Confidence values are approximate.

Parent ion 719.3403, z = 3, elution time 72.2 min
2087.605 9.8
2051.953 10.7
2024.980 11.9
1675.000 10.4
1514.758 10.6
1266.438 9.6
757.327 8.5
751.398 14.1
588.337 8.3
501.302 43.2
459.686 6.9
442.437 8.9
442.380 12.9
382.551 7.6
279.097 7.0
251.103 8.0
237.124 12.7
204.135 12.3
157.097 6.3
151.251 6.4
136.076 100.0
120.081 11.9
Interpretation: YDNWFTNSITYYSPSLGK 0.90
Formula: C101H138N22O31
Theoretical neutral mass: 2154.9898 Da
Precursor error: +4.3 ppm
Cleavages seen: 5 of 17
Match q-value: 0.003
Protein match: Lipoprotein (HMPREF9195_01400, A0AA87NU38)
Location: 113-130
Residues whose order the peaks leave open: Y1-D2, N3-Y11, P14-L16, G17-K18
Interpreted peaks: 120.081 imm F; 136.076 imm Y; 204.135 y2; 251.103 a2; 279.097 b2; 501.302 y5; 588.337 y6; 751.398 y7

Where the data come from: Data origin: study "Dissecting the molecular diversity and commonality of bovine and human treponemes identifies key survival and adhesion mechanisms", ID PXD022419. The sample: material: cell pellet. Digest: trypsin. Tandem mass spectra were obtained on Q Exactive.